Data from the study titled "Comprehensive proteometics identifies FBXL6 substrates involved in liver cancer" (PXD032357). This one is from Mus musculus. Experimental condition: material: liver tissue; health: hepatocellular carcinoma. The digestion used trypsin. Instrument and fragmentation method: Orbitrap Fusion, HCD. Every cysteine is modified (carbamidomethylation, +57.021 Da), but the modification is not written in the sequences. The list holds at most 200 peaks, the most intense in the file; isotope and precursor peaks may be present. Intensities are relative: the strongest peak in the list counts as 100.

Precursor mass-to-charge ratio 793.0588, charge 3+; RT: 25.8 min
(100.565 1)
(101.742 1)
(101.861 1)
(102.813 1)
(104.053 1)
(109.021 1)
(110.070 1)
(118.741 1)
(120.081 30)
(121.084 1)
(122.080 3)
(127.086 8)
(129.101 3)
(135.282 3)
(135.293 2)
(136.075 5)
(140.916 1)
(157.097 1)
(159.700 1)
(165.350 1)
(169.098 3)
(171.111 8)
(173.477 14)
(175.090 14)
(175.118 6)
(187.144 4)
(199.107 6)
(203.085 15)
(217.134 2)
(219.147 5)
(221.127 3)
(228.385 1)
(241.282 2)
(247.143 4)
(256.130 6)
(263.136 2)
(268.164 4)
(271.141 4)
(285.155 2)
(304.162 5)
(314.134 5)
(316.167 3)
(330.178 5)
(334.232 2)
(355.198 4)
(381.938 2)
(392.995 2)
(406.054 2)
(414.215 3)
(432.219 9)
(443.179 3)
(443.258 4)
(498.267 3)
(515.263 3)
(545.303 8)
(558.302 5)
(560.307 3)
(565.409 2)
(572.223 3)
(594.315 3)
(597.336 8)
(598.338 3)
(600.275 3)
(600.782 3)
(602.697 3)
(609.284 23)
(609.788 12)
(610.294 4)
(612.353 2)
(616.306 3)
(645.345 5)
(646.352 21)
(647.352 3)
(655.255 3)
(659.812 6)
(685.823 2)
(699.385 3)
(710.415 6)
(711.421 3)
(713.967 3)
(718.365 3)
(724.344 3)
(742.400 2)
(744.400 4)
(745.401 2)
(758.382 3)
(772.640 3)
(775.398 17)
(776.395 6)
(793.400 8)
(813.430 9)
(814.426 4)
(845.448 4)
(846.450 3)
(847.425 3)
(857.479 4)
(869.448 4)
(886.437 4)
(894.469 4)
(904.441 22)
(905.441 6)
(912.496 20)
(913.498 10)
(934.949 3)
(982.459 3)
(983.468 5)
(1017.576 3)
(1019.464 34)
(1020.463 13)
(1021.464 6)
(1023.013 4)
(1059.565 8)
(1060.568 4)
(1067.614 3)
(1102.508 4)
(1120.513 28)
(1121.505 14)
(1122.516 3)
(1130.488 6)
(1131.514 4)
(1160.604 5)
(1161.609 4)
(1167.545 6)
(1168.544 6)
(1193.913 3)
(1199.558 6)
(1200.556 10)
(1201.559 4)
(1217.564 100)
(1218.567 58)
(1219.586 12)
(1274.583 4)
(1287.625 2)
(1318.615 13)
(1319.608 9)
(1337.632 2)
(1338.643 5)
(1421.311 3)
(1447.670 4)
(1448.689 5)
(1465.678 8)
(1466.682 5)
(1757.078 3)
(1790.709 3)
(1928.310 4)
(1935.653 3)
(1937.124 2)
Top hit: AMIK[GG]SPAVFTPTDEETIQER
Confidence in the match: almost certain, 99%
Modified residues: a diglycine remnant of ubiquitin on K4 | Formula: C102H165N27O36S | Precursor error: -3.6 ppm | Matched intensity: 70% | Bond coverage: 18 of 19
Labelled peaks:
- 104.053: Imm-M
- 120.081: Imm-F
- 121.084: Imm-F iso1
- 169.098: PA internal
- 171.111: AV internal
- 175.090: a2
- 175.118: y1
- 199.107: TP internal
- 203.085: b2
- 219.147: VF-28 internal
- 247.143: VF internal
- 256.130: SPA internal
- 268.164: PAV internal
- 271.141: b4-17(2+)
- 304.162: y2
- 314.134: PTD internal
- 316.167: b3
- 330.178: K[GG]S internal
- 355.198: SPAV internal
- 414.215: y3-18
- 432.219: y3
- 443.179: PTDE internal
- 443.258: IK[GG]S internal
- 498.267: K[GG]SPA internal
- 545.303: y4
- 558.302: b4
- 572.223: PTDEE internal
- 600.275: y10-18(2+)
- 600.782: y10-18(2+) iso1
- 609.284: y10(2+)
- 609.788: y10(2+) iso1
- 610.294: y10(2+) iso2
- 645.345: b5
- 646.352: y5
- 647.352: y5 iso1
- 659.812: y11(2+)
- 724.344: y12-18(2+)
- 742.400: b6
- 775.398: y6
- 776.395: y6 iso1
- 813.430: b7
- 886.437: y7-18
- 904.441: y7
- 905.441: y7 iso1
- 912.496: b8
- 913.498: b8 iso1
- 1019.464: y8
- 1020.463: y8 iso1
- 1021.464: y8 iso2
- 1059.565: b9
- 1060.568: b9 iso1
- 1102.508: y9-18
- 1120.513: y9
- 1160.604: b10
- 1161.609: b10 iso1
- 1199.558: y10-18
- 1200.556: y10-17
- 1201.559: y10-17 iso1
- 1217.564: y10
- 1218.567: y10 iso1
- 1318.615: y11
- 1319.608: y11 iso1
- 1447.670: y12-18
- 1465.678: y12
- 1466.682: y12 iso1